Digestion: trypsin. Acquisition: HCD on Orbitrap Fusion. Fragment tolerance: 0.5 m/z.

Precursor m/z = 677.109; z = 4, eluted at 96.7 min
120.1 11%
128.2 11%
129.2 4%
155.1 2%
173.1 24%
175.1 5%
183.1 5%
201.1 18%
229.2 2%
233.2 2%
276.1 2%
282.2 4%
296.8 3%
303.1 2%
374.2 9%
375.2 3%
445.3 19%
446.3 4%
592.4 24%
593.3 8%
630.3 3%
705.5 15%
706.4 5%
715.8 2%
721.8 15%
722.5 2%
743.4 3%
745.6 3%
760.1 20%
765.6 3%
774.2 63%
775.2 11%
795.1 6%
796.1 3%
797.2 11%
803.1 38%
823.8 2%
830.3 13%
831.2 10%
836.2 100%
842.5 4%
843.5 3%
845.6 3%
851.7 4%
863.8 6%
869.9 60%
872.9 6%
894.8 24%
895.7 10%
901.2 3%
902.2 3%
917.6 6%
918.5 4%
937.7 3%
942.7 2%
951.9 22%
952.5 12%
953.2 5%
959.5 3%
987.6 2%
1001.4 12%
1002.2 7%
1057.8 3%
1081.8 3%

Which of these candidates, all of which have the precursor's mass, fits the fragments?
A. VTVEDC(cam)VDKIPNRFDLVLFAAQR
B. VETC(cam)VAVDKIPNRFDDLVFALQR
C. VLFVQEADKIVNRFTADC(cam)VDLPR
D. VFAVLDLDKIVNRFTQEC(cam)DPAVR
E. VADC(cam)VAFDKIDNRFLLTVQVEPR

Candidate A. Counting the matched b and y ions gives 21 for A, 8 for B, 6 for C, 6 for D and 5 for E.

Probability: 0.99
Ions assigned:
  120.1 F immonium
  173.1 a2
  175.1 y1
  183.1 b2-H2O
  201.1 b2
  282.2 b3-H2O
  296.8 y5++
  303.1 y2
  374.2 y3
  445.3 y4
  446.3 y4 isotope
  592.4 y5
  593.3 y5 isotope
  705.5 y6
  706.4 y6 isotope
  721.8 y18+++
  760.1 y19+++
  774.2 y13++
  803.1 y20+++
  836.2 y21+++
  869.9 y22+++
  894.8 y15++ or b15++
  917.6 y8
  952.5 y16++
  1001.4 b17++ or y17++
  1057.8 b18++
  1081.8 y18++